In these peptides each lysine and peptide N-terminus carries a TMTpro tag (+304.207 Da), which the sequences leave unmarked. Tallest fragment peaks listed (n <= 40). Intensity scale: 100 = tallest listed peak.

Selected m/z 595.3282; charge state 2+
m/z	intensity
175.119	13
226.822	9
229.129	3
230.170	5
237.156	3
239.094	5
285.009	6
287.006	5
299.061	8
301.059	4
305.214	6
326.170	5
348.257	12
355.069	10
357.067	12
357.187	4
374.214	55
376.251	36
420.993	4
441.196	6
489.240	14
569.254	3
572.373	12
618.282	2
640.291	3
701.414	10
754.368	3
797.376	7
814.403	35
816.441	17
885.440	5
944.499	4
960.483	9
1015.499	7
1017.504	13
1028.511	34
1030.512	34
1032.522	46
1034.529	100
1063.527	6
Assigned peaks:
| m/z | ion |
|---|---|
| 175.119 | y1 |
| 374.214 | y3 |
| 489.240 | y4 |
| 618.282 | y5 |
| 814.403 | y7 |
| 376.251 | b1 |
| 572.373 | b3 |
| 701.414 | b4 |
| 816.441 | b5 |
| 944.499 | b6 |
| 229.129 | y2-NH3 |
| 357.187 | y3-NH3 |
| 797.376 | y7-NH3 |
| 348.257 | a1 |
| 326.170 | PVE internal |
| 441.196 | PVED internal |
| 569.254 | PVEDQ internal |
| 640.291 | PVEDQA internal |
| 305.214 | whole tag |
Candidate peptides:
* APVEDQAR, 0.99
Error: -0.4 ppm
Cleavages seen: 6 of 7
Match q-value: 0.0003
Precursor neutral mass: 1188.642 Da
Order not fixed by the main ion series: P2-V3

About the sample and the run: For digestion, trypsin was used. Data were collected on Orbitrap Fusion Lumos.